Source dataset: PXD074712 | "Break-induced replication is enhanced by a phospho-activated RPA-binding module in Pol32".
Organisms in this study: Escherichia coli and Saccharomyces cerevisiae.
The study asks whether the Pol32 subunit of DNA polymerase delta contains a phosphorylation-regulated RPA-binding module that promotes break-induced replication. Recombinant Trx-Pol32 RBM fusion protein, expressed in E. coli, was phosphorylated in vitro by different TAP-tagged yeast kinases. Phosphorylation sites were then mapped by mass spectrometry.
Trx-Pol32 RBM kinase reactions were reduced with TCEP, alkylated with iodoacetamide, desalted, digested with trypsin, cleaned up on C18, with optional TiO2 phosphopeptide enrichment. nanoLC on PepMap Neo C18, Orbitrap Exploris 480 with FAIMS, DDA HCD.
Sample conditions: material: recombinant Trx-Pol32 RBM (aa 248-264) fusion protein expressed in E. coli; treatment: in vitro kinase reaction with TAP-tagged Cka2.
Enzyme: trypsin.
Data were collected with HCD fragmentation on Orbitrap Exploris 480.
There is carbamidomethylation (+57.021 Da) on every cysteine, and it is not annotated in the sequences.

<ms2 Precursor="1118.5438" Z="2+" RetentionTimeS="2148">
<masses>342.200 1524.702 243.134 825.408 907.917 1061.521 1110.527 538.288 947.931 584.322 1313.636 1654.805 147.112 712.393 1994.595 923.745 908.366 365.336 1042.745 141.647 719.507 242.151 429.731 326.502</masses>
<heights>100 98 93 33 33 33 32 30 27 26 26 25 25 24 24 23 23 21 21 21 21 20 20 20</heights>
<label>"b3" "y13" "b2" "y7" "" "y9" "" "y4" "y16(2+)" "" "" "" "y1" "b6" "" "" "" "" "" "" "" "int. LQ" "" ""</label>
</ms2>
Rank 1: LEVLQEPDNHHVSAEDLYK (prob. 0.90)
Chemical formula: C98H150N26O34 | Calculated monoisotopic mass: 2235.0808 Da | Share of listed intensity explained: 59% | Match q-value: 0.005 | Source protein: Ferric uptake regulation protein (fur, P0A9B1) | Location: 23-41 | Order taken from the database: L1-E2, L4-E6, P7-H10, H11-V12, S13-E15, D16-Y18